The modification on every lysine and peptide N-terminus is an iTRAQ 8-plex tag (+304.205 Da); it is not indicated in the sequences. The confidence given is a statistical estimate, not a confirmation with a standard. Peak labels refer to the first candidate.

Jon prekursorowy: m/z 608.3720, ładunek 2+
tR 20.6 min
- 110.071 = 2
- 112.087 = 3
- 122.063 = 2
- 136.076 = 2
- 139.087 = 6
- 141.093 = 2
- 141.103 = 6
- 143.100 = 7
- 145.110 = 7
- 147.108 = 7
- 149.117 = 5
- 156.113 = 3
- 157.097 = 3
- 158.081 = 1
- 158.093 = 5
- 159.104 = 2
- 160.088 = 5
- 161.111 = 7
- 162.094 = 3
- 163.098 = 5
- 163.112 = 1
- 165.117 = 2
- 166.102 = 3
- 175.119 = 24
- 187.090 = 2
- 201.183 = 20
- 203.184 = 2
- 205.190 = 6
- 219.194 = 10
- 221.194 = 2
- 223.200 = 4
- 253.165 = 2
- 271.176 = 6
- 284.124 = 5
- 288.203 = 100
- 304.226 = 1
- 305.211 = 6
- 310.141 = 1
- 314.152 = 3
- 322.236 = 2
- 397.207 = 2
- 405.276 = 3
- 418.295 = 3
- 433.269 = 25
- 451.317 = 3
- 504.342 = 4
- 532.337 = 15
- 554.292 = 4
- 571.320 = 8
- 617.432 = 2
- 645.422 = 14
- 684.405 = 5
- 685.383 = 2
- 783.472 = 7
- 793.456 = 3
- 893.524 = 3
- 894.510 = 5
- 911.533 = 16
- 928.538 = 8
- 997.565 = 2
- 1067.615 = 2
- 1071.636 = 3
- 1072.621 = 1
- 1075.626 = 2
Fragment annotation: {"Imm-R-NH3": 112.087, "y(1)-NH3": 158.093, "y(1)": 175.119, "y(2)-NH3": 271.176, "internal-PAD": 284.124, "y(2)": 288.203, "cleaved tag": 305.211, "internal-LPAD": 397.207, "a(1)": 405.276, "b(1)": 433.269, "a(2)": 504.342, "b(2)": 532.337, "y(5)-NH3": 554.292, "y(5)": 571.320, "a(3)": 617.432, "b(3)": 645.422, "y(6)": 684.405, "y(7)": 783.472, "b(6)": 928.538}
Candidates: {"QVLPADLR": 0.99}
Elemental formula: C47[13C]7H94N15[15N]O15
Calculated mass: 1214.7290 Da
Backbone bonds with an ion: 5 of 7
Species: Acanthochromis polyacanthus
Neutral mass: 1214.729 Da
Stretches of unproven order: P4-D6

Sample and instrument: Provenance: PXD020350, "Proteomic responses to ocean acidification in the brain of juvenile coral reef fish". The sample was sourced from Acanthochromis polyacanthus. Conditions of this sample: material: whole brain; time: juvenile, 5 weeks old; extract: protein, tryptic peptides, SCX fractionated; mixed channels: control and elevated CO2 (short-term, long-term, inter-generational) for sensitive and tolerant parental phenotypes. Digestion protease: trypsin. Run on Q Exactive HF.